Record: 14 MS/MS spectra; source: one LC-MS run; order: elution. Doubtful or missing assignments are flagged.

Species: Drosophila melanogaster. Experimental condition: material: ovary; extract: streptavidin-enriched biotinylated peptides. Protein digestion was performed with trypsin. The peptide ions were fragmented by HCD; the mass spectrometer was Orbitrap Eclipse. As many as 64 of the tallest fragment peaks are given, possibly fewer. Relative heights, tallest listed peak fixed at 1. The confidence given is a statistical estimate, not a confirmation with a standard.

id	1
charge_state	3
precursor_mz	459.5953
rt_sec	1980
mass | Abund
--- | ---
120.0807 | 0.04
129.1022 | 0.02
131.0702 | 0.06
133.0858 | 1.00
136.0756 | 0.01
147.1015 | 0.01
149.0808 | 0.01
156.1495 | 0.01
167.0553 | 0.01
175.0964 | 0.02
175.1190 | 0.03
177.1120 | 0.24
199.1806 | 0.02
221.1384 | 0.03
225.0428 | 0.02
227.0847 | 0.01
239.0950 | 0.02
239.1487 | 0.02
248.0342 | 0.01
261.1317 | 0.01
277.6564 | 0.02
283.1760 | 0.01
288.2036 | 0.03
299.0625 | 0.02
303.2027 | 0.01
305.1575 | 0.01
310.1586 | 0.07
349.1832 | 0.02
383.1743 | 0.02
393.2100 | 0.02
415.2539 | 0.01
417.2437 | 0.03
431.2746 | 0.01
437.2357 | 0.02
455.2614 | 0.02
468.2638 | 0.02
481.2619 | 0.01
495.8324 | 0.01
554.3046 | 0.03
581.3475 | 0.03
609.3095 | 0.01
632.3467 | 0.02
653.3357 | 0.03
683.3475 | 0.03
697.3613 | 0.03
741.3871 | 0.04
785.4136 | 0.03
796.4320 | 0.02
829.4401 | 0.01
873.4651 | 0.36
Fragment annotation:
175.1190	y1+ +R
288.2036	y2+ +L
417.2437	y3+ +E
554.3046	y4+ +H
277.6564	y4++
683.3475	y5+ +E
796.4320	y6+ +L
455.2614	y7++ +L
632.3467	y8++ +K[Biotin]
468.2638	b2+ +LK[Biotin]
581.3475	b3+ +L
Putative peptide: LK[Biotin]LLEHELR
Estimated confidence: 40%

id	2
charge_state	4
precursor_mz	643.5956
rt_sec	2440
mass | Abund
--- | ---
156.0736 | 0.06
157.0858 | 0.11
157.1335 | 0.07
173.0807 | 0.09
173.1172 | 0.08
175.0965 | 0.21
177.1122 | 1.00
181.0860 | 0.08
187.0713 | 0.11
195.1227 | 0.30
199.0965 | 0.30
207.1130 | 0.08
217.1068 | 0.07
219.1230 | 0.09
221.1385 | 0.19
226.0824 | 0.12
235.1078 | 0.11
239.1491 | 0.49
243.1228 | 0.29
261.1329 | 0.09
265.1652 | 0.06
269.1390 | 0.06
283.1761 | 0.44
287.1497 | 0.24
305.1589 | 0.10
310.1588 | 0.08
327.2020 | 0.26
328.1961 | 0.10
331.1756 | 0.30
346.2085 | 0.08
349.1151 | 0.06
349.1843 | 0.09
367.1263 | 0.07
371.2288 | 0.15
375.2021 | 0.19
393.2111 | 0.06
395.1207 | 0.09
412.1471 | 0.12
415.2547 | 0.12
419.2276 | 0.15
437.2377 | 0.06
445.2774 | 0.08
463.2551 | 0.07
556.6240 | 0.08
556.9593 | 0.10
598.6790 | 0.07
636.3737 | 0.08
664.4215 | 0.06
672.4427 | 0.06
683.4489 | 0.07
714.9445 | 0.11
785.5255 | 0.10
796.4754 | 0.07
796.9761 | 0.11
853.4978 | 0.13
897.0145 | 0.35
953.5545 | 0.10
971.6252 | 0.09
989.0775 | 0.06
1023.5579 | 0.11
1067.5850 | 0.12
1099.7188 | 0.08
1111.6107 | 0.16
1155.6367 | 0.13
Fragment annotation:
346.2085	y3+ +AQK
445.2774	y4+ +V
672.4427	y6+ +VK
785.5255	y7+ +I
971.6252	y9+ +SV
1099.7188	y10+ +K
664.4215	y12++ +EV
714.9445	y13++ +T
796.4754	y14++ +Y
853.4978	y15++ +N
897.0145	y16++ +S
953.5545	y17++ +L
989.0775	y18++ +A
328.1961	y3-H2O+
226.0824	b2-H2O+
412.1471	b4-H2O+
796.9761	y14++ 13C
Putative peptide: ENGEYALSNYTEVKSVIVKVAQK as its M+2 isotope
Estimated confidence: 99%

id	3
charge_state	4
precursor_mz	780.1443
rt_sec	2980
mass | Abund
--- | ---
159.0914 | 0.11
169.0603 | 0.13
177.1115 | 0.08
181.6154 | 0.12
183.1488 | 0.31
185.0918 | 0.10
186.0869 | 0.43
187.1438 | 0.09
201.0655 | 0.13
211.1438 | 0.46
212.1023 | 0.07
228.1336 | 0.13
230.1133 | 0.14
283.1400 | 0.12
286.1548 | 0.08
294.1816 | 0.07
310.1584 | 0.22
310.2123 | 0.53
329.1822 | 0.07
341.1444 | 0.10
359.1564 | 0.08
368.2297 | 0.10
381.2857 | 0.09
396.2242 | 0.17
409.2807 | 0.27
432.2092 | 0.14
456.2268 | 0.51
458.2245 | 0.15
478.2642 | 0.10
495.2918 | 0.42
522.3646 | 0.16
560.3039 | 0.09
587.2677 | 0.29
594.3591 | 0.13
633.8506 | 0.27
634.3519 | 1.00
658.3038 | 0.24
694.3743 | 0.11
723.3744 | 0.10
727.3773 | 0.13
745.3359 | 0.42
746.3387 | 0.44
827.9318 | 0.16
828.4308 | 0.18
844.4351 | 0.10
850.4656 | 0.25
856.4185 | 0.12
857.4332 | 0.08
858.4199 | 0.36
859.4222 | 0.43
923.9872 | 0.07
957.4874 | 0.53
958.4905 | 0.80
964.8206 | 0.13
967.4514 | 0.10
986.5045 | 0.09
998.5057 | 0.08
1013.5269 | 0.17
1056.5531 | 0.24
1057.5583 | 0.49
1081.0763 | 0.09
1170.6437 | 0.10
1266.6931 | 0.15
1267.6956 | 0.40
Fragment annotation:
294.1816	y2+ +FK
694.3743	y6+
850.4656	y8+ +GV
1013.5269	y9+ +Y
986.5045	b8+
159.0914	Imm-W
Putative peptide: KLDMAQLWSTRVEAGC[Carbamidomethyl]QQYGVGLETFK as its M+2 isotope
Estimated confidence: 45%

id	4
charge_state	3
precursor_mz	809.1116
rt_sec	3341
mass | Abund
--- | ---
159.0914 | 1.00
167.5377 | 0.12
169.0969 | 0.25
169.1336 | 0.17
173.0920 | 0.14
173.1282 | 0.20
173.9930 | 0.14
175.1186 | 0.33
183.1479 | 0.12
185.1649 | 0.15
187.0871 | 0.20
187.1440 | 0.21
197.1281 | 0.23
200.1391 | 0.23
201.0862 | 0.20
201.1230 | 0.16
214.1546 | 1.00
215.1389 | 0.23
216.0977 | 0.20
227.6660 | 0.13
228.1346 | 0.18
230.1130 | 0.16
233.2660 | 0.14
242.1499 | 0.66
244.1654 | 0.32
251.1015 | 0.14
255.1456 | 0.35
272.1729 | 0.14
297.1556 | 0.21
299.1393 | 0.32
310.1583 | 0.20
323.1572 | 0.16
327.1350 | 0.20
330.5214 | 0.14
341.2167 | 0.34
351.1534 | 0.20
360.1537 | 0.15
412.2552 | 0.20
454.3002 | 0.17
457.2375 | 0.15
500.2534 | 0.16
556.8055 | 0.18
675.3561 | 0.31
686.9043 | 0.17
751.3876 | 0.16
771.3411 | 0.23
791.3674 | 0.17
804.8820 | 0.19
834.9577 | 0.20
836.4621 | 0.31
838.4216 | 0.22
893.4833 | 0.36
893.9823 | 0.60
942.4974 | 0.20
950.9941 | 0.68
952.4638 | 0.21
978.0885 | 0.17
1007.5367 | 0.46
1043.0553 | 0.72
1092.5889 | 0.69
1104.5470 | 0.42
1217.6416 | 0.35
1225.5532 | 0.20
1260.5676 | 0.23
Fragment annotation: no ion series assigned
Putative peptide: unidentified

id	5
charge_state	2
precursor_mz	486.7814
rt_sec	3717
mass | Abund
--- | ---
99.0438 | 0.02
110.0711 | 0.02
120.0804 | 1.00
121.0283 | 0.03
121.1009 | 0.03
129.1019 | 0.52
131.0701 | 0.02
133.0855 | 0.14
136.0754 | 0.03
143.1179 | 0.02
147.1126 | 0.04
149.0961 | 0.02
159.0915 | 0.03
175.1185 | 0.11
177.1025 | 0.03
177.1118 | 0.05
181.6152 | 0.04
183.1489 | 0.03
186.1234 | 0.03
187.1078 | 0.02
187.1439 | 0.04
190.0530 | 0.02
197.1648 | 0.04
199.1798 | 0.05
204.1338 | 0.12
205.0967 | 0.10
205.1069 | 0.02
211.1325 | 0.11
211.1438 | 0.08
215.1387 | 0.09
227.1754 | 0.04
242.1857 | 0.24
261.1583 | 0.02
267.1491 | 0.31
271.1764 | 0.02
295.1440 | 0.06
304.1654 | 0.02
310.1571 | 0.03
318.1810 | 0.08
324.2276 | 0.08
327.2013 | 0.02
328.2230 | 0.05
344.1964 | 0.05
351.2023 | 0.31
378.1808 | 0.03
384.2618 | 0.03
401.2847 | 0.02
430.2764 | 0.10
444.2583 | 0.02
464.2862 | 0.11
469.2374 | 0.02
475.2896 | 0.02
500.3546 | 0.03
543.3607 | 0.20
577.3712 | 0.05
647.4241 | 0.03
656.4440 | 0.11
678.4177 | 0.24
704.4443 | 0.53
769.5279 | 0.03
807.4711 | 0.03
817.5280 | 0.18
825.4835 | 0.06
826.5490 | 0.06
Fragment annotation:
147.1126	y1+ +K
204.1338	y2+ +G
351.2023	y3+ +F
464.2862	y4+ +I
577.3712	y5+ +L
678.4177	y6+ +T
825.4835	y7+ +F
295.1440	b2+ +FF
129.1019	y1-H2O+
186.1234	y2-H2O+
187.1078	y2-NH3+
807.4711	y7-H2O+
378.1808	b3-H2O+
267.1491	a2+
318.1810	internal-IFG
328.2230	internal-TLI
475.2896	internal-FTLI
120.0804	Imm-F
Putative peptide: FFTLIFGK
Estimated confidence: 99%

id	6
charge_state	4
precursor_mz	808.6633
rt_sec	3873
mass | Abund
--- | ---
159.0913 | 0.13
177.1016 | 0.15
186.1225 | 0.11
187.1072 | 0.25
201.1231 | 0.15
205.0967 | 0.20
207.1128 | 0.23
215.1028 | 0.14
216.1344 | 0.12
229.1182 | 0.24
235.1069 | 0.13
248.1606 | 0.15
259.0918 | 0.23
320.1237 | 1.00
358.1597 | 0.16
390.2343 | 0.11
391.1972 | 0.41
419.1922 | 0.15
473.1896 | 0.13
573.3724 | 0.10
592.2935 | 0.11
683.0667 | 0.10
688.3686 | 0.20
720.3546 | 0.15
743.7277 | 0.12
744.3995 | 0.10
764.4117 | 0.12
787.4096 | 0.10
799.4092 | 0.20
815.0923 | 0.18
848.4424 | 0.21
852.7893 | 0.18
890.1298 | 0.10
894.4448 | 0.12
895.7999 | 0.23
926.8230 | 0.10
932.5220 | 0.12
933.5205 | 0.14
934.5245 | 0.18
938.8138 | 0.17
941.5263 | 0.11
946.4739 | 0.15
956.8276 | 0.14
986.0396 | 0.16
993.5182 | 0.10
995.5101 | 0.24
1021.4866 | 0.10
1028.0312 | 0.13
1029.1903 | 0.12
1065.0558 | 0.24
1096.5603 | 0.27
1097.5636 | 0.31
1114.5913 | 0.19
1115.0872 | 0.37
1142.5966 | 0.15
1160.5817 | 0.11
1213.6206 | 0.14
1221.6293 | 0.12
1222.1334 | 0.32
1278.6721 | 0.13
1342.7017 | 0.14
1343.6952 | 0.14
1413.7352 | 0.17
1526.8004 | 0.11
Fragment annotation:
248.1606	y2+ +TK
390.2343	y4+ +AA
592.2935	y6+ +SD
720.3546	y7+ +Q
848.4424	y8+ +K
995.5101	y9+ +F
1096.5603	y10+ +T
1342.7017	y12+ +FV
1413.7352	y13+ +A
941.5263	y17++
1065.0558	y19++ +C[Carbamidomethyl]S
1114.5913	y20++ +V
1221.6293	y22++ +DV
205.0967	b2+ +FG
320.1237	b3+ +D
419.1922	b4+ +V
187.1072	y4-NH3++
932.5220	y17-H2O++
177.1016	a2+
391.1972	a4+
358.1597	internal-VEE
473.1896	internal-DVEE
1097.5636	y10+ 13C
1115.0872	y20++ 13C
1222.1334	y22++ 13C
1343.6952	y12+ 13C
Putative peptide: FGDVEEIDVVC[Carbamidomethyl]SK[Carbamidomethyl]AVLAFVTFKQSDAATK
Estimated confidence: 70%

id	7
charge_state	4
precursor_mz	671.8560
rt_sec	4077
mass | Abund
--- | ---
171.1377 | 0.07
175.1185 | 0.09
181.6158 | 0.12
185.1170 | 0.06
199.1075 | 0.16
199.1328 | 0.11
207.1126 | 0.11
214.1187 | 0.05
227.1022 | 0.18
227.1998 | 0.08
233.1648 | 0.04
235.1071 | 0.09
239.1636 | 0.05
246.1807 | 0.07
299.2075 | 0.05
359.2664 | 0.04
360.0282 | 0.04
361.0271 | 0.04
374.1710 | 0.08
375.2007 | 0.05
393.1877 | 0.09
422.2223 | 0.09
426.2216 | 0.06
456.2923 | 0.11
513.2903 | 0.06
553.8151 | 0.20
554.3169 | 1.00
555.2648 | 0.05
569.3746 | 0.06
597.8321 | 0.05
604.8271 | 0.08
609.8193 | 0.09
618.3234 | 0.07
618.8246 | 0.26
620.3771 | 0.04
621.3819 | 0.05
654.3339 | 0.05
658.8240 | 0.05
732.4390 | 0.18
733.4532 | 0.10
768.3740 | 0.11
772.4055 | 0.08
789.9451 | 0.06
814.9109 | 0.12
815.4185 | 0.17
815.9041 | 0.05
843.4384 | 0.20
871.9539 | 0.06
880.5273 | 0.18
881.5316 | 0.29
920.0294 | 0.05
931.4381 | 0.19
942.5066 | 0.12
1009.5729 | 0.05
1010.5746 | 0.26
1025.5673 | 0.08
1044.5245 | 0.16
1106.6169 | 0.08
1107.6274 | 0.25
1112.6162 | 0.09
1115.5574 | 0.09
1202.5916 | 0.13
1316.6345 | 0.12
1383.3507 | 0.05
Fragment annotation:
175.1185	y1+ +R
426.2216	y4+ +GGH
555.2648	y5+ +E
654.3339	y6+ +V
768.3740	y7+ +N
931.4381	y8+ +Y
1044.5245	y9+ +L
1115.5574	y10+ +A
1202.5916	y11+ +S
1316.6345	y12+ +N
658.8240	y12++
814.9109	y16++
772.4055	b8+
843.4384	b9+ +A
942.5066	b10+ +V
1112.6162	b12+ +LG
214.1187	internal-GGV
815.4185	y16++ 13C
Putative peptide: IGQM[Oxidation]GLGVAVLGGVVNSALYNVEGGHR as its M+1 isotope
Estimated confidence: 99%

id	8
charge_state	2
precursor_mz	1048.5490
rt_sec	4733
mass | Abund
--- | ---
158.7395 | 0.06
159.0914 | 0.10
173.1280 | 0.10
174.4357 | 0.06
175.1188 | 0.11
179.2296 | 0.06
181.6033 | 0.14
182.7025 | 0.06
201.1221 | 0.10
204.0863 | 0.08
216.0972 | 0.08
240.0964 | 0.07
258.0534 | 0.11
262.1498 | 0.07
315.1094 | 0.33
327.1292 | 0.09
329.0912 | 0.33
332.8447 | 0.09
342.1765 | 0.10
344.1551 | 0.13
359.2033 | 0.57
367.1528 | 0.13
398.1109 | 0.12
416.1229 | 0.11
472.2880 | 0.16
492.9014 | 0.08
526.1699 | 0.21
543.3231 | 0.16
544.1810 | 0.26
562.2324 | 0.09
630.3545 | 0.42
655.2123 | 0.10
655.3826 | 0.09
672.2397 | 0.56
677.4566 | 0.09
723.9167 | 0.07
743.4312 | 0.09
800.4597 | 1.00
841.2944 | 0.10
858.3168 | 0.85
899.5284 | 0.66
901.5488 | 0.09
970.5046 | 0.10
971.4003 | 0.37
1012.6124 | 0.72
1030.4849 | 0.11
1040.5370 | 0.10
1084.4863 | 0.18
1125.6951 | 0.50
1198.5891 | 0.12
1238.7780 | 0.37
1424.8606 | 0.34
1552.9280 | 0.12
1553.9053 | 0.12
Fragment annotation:
175.1188	y1+ +R
262.1498	y2+ +S
359.2033	y3+ +P
472.2880	y4+ +L
543.3231	y5+ +A
630.3545	y6+ +S
800.4597	y8+ +GI
899.5284	y9+ +V
1012.6124	y10+ +L
1125.6951	y11+ +L
1238.7780	y12+ +L
1424.8606	y13+ +W
1552.9280	y14+ +Q
258.0534	b2+ +C[Carbamidomethyl]N[Ammonia-loss]
329.0912	b3+ +A
416.1229	b4+ +S
544.1810	b5+ +Q
672.2397	b6+ +Q
858.3168	b7+ +W
971.4003	b8+ +L
1084.4863	b9+ +L
342.1765	y3-NH3+
398.1109	b4-H2O+
526.1699	b5-H2O+
655.2123	b6-NH3+
841.2944	b7-NH3+
173.1280	internal-IS-CO
201.1221	internal-IS
216.0972	internal-SQ
344.1551	internal-SQQ
159.0914	Imm-W
Putative peptide: C[Carbamidomethyl]N[Ammonia-loss]ASQQWLLLVGISALPSR
Estimated confidence: 75%

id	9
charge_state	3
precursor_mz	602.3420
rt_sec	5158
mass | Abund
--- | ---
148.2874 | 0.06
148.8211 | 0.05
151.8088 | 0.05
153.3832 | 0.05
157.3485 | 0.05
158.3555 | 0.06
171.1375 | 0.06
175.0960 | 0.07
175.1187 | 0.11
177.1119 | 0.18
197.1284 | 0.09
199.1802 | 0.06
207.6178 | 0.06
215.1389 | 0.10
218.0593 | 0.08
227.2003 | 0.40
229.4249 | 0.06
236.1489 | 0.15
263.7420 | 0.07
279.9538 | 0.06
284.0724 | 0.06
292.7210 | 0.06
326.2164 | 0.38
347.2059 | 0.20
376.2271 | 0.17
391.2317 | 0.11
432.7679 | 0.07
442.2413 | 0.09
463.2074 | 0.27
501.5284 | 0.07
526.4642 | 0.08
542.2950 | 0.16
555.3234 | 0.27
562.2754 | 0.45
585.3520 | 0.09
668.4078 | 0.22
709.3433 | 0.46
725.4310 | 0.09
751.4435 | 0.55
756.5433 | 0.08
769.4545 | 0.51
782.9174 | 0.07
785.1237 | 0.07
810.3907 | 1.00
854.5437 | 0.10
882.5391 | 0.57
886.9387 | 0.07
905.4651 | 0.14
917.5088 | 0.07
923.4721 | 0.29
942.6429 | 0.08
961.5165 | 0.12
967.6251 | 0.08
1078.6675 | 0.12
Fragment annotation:
175.1187	y1+ +R
463.2074	y3+ +C[Carbamidomethyl]Q
562.2754	y4+ +V
709.3433	y5+ +F
810.3907	y6+ +T
923.4721	y7+ +L
442.2413	b3+ +[Carbamidomethyl]-RLD
555.3234	b4+ +I
668.4078	b5+ +L
769.4545	b6+ +T
882.5391	b7+ +L
905.4651	y7-H2O+
751.4435	b6-H2O+
376.2271	b6-H2O++
432.7679	b7-H2O++
1078.6675	b9-H2O+
854.5437	a7+
197.1284	internal-LT-H2O
215.1389	internal-LT
Putative peptide: [Carbamidomethyl]-RLDILTLLTFVC[Carbamidomethyl]QR
Estimated confidence: 55%
Could also be: RLD[Carbamidomethyl]ILTLLTFVC[Carbamidomethyl]QR (confidence 5%)

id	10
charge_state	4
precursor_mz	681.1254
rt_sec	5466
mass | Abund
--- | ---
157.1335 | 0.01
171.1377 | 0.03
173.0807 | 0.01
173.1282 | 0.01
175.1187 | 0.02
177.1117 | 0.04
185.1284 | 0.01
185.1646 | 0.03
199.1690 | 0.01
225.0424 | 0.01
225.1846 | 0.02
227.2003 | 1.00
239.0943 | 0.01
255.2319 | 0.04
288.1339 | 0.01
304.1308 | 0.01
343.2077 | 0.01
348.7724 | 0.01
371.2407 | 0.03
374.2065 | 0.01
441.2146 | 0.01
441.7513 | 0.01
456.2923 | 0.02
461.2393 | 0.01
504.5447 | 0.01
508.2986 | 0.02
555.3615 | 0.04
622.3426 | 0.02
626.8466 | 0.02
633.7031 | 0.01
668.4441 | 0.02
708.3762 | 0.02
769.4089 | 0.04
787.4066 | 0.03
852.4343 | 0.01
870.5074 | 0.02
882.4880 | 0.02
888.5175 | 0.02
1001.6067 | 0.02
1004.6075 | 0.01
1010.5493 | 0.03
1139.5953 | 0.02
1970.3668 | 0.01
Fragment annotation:
175.1187	y1+ +R
371.2407	y3+ +PV
508.2986	y4+ +H
622.3426	y5+ +N
769.4089	y6+ +F
882.4880	y7+ +L
441.7513	y7++
1010.5493	y8+ +Q
1139.5953	y9+ +E
626.8466	y10++ +L
708.3762	y11++ +Y
787.4066	y13++ +GT
888.5175	b8+
1001.6067	b9+ +L
852.4343	y14-NH3++
870.5074	b8-H2O+
185.1646	a2+
374.2065	internal-PLY
461.2393	internal-PLYS
Putative peptide: VLSKPLYSLFGTYLEQLFNHPVR
Estimated confidence: 99%

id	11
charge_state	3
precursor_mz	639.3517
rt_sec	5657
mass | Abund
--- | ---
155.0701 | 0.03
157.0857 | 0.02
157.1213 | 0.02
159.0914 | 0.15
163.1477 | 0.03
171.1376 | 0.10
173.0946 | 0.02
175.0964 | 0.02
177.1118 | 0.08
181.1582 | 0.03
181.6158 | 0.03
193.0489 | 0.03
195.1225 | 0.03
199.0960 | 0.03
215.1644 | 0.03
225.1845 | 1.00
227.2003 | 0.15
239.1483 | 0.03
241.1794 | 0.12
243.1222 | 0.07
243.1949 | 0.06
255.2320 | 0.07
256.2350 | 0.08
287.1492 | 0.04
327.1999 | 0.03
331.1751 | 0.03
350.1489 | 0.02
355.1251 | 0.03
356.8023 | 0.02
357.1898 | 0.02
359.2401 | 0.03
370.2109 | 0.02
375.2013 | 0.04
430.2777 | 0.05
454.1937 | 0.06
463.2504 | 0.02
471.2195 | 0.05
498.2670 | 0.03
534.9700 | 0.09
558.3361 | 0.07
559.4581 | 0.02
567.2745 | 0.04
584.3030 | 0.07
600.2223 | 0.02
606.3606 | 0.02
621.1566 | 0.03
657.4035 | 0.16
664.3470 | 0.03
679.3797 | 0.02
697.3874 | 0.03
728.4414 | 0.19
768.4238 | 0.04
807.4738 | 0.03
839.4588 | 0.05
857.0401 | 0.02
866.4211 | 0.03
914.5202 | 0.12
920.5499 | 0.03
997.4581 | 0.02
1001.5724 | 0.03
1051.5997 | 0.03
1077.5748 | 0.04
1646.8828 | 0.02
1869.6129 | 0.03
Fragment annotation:
359.2401	y3+ +ALR
430.2777	y4+ +A
558.3361	y5+ +Q
657.4035	y6+ +V
728.4414	y7+ +A
914.5202	y8+ +W
1077.5748	y9+ +Y
471.2195	b4+
584.3030	b5+ +I
697.3874	b6+ +L
768.4238	b7+ +A
839.4588	b8+ +A
355.1251	b3-NH3+
454.1937	b4-NH3+
567.2745	b5-NH3+
679.3797	b6-H2O+
357.1898	internal-WAV
370.2109	internal-AVQA
159.0914	Imm-W
Putative peptide: [Carbamidomethyl]-QADVILAAYWAVQAALR
Estimated confidence: 70%

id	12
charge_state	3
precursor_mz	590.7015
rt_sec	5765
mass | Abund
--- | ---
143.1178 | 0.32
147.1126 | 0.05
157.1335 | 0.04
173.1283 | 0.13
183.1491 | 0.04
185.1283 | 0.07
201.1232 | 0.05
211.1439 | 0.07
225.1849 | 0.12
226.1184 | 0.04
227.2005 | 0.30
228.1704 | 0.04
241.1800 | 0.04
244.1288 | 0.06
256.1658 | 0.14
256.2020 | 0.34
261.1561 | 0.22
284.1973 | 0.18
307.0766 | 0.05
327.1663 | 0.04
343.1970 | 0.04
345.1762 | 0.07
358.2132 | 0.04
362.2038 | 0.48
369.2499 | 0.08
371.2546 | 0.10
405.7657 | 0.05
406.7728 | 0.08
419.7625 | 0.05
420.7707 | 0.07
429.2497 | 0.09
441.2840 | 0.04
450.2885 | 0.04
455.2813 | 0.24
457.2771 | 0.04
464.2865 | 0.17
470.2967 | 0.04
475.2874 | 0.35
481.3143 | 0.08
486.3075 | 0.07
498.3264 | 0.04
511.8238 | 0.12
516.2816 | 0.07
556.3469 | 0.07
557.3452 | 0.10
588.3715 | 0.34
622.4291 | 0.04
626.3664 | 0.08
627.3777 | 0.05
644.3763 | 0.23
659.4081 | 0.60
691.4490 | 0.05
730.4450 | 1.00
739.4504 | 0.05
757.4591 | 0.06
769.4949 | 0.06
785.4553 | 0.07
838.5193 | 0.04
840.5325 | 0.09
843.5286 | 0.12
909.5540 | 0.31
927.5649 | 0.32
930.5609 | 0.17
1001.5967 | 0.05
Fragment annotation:
147.1126	y1+ +K
261.1561	y2+ +N
362.2038	y3+ +T
475.2874	y4+ +I
588.3715	y5+ +L
659.4081	y6+ +A
730.4450	y7+ +A
843.5286	y8+ +I
930.5609	y9+ +S
1001.5967	y10+ +A
284.1973	b2+ +[Carbamidomethyl]-IL
622.4291	b5+ +KPL
769.4949	b6+ +F
840.5325	b7+ +A
420.7707	b7++
927.5649	b8+ +S
464.2865	b8++
556.3469	b10++ +IA
244.1288	y2-NH3+
345.1762	y3-NH3+
457.2771	y4-H2O+
909.5540	b8-H2O+
455.2813	b8-H2O++
511.8238	b9-H2O++
143.1178	a1+
256.2020	a2+
157.1335	internal-IA-CO
173.1283	internal-SI-CO
183.1491	internal-PL-CO
185.1283	internal-IA
201.1232	internal-SI
211.1439	internal-PL
256.1658	internal-IAA
343.1970	internal-ASIA
358.2132	internal-PLF
369.2499	internal-IAAL
429.2497	internal-PLFA
486.3075	internal-KPLF
516.2816	internal-PLFAS
Putative peptide: [Carbamidomethyl]-ILKPLFASIAALITNK
Estimated confidence: 65%

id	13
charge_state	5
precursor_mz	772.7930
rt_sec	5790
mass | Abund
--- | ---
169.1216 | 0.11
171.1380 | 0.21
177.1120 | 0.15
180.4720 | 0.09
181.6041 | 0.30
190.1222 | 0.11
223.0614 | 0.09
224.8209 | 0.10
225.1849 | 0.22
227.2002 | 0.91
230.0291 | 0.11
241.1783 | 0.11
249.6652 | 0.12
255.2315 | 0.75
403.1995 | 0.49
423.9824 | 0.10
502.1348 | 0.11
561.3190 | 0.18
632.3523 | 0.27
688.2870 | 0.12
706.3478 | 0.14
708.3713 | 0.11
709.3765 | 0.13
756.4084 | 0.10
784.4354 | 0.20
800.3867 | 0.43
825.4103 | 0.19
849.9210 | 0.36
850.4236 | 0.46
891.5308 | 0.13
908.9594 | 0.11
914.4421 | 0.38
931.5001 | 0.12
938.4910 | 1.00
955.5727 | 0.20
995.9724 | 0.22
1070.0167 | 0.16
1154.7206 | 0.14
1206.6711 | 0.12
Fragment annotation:
561.3190	y5+
632.3523	y6+ +A
706.3478	y12++
800.3867	y14++ +ST
849.9210	y15++ +V
914.4421	y16++ +E
995.9724	y17++ +Y
825.4103	b7+
938.4910	b8+ +L
403.1995	internal-IMAS
850.4236	y15++ 13C
Putative peptide: DRPVDELLPGKIMASVFYEVSTRTQC[Carbamidomethyl]SFAAAMLR as its M+1 isotope
Estimated confidence: 90%

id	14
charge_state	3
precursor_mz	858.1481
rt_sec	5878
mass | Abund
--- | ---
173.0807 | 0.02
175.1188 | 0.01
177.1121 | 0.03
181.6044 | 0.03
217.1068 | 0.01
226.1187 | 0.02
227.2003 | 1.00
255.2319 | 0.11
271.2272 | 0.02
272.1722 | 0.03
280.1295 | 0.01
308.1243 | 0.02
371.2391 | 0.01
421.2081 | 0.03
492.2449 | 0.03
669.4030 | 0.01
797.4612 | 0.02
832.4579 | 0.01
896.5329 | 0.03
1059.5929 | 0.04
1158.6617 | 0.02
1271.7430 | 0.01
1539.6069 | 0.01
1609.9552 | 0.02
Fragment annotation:
175.1188	y1+ +R
272.1722	y2+ +P
371.2391	y3+ +V
669.4030	y6+ +GQL
797.4612	y7+ +Q
896.5329	y8+ +V
1059.5929	y9+ +Y
1158.6617	y10+ +V
1271.7430	y11+ +L
1609.9552	y14+ +PQI
308.1243	b2+ +[Carbamidomethyl]-SY
421.2081	b3+ +L
492.2449	b4+ +A
832.4579	b8+
280.1295	a2+
Putative peptide: [Carbamidomethyl]-SYLALGGIMPQILVYVQGQLVPR
Estimated confidence: 70%